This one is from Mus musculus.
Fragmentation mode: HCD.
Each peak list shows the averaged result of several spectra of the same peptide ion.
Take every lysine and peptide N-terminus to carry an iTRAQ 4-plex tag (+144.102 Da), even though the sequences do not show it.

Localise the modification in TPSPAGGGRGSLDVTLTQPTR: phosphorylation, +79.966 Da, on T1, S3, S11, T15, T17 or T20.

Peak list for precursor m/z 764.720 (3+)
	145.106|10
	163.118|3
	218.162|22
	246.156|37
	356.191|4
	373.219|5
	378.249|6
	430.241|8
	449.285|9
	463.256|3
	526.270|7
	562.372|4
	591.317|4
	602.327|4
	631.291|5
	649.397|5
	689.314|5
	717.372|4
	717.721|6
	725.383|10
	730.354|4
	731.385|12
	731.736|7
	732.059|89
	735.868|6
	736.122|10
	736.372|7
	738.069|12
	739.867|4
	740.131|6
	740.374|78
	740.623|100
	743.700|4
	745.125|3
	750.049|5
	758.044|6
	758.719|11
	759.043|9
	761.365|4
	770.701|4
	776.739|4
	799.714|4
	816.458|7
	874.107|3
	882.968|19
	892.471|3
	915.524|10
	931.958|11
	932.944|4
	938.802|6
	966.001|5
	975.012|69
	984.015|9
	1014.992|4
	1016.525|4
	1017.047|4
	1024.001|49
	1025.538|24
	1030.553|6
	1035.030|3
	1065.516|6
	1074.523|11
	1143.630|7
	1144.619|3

S11 bears the modification, and the peptide is TPSPAGGGRGS(ph)LDVTLTQPTR. The fragment evidence, y7 at 816.458, y8 at 915.524 and y10 at 1143.630, agrees with S11 but not with T15. y7 at 816.458, y8 at 915.524 and y10 at 1143.630 will fit S11 but will not fit T17. Judged by b3 at 430.241, b9++ at 463.256 and y18++ at 931.958, the fit is to S11 and not to S3.

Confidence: 0.99
Explained peaks: intact tag (145.106), a1 (218.162), b1 (246.156), y3-NH3 (356.191), y3 (373.219), b3 (430.241), b9++ (463.256), b11-H3PO4++ (526.270), y5 (602.327), b13++ (689.314), prec-H3PO4+++ (732.059), prec-H2O+++ (758.719), prec-NH3+++ (759.043), y7 (816.458), y18-H3PO4++ (882.968), y8 (915.524), y18++ (931.958), y20-H3PO4++ (975.012), y20-H2O++ (1014.992), y20++ (1024.001), y9 (1030.553), y10 (1143.630), y10 isotope (1144.619)